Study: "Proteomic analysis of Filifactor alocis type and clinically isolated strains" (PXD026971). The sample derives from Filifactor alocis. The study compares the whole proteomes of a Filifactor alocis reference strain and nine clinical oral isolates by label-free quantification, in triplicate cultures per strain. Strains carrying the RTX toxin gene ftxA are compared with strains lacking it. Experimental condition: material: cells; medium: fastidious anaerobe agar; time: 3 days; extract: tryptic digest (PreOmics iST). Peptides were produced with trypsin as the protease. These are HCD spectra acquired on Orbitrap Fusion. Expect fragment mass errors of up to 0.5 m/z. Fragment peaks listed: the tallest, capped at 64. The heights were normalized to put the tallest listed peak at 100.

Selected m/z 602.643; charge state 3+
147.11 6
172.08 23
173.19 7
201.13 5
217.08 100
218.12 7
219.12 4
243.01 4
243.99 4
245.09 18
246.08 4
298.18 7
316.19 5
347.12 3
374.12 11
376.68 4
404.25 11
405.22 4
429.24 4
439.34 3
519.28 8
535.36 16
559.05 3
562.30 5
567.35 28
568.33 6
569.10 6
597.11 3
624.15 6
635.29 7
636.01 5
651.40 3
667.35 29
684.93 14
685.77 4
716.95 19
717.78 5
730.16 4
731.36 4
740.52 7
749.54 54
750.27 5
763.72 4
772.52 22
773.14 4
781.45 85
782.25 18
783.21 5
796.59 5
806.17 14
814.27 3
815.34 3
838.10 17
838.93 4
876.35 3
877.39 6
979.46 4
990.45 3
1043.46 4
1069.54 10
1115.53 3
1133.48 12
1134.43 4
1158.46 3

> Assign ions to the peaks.
y1 147.11; a2 217.08; b2 245.09; y3 347.12; b3 374.12; y4 404.25; y4 iso1 405.22; y5 519.28; y10(2+) 567.35; y12(2+) 667.35; y13(2+) 716.95; y14-18(2+) 772.52; y14(2+) or y7 781.45; y15(2+) 838.10; y10-18 1115.53; y10 1133.48; y10 iso1 1134.43

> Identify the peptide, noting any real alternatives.
  MIEVSIPVRM[Oxidation]DDGSLK [98%]